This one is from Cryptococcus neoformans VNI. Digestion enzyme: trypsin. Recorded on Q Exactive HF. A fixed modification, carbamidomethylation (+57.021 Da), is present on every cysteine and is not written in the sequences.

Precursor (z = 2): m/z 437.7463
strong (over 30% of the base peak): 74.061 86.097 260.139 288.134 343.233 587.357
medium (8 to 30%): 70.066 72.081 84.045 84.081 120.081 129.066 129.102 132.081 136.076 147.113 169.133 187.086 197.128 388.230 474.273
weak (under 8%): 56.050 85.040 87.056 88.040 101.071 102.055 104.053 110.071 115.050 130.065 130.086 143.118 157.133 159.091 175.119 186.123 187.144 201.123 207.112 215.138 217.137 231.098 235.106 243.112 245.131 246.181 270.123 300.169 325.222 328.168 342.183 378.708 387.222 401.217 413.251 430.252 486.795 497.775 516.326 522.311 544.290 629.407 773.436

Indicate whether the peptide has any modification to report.
None.

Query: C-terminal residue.
It is lysine (K).

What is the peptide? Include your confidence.
1. TWLMPVK (near certain, 99%)

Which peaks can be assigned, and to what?
imm(P) (70.07), imm(V) (72.08), a1 (74.06), imm(K-NH3) (84.08), imm(L/I) (86.10), imm(M) (104.05), y1-H2O (129.10), y1-NH3 (130.09), y1 (147.11), imm(W) (159.09), internal PV-CO (169.13), internal PV (197.13), internal LM-CO (217.14), internal LM (245.13), y2 (246.18), a2 (260.14), b2-H2O (270.12), b2 (288.13), internal WL (300.17), y3-H2O (325.22), internal MPV (328.17), internal LMP (342.18), y3 (343.23), y6-NH3^2 (378.71), y6^2 (387.22), b3 (401.22), y4 (474.27), y5 (587.36), y6 (773.44)

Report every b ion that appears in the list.
b2 and b3.

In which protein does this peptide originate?
Phosphoribosylformylglycinamidine synthase (CNAG_04192, J9VWG3), residues 416 to 422.